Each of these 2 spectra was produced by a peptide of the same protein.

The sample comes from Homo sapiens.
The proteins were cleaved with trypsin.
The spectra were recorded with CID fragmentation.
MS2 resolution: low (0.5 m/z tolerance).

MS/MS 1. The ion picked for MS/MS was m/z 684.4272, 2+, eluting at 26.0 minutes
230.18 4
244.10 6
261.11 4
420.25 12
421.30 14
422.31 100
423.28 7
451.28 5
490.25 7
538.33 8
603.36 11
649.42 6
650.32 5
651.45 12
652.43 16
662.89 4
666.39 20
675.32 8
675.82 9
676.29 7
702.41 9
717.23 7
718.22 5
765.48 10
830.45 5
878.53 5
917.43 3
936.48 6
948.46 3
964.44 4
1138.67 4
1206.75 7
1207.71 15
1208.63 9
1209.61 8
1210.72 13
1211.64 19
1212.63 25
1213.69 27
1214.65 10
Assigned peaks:
451.28: y1
490.25: b2
538.33: y2
603.36: b3
649.42: y3-NH3
666.39: y3
675.32: parent-H2O 2+
702.41: b4
765.48: y4
830.45: b5
878.53: y5
917.43: b6
Call: [TMTpro]-GQIVQSK[TMTpro]
ID confidence: 0.99

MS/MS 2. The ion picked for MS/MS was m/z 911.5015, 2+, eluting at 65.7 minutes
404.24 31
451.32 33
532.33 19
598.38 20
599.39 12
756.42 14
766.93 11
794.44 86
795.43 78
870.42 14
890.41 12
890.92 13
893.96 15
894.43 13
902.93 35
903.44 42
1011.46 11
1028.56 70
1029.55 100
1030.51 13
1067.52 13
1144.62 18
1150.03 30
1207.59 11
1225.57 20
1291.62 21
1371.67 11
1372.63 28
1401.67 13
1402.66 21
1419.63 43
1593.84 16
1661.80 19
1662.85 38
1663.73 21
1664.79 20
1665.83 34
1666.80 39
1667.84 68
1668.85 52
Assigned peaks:
404.24: b1
451.32: y1
532.33: b2
598.38: y2
756.42: y4
794.44: b4
870.42: y5
902.93: parent-H2O 2+
903.44: parent-NH3 2+
1011.46: y7-NH3
1028.56: y7
1207.59: b9-NH3
1371.67: b10
1401.67: y10-NH3
Call: [TMTpro]-VQFDGTNSAFK[TMTpro]
ID confidence: 0.99

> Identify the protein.
Cytoskeleton-associated protein 2 (CKAP2, Q8WWK9).

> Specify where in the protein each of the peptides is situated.
GQIVQSK (181-187), VQFDGTNSAFK (607-617).

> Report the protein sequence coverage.
18 of 683 residues (3%).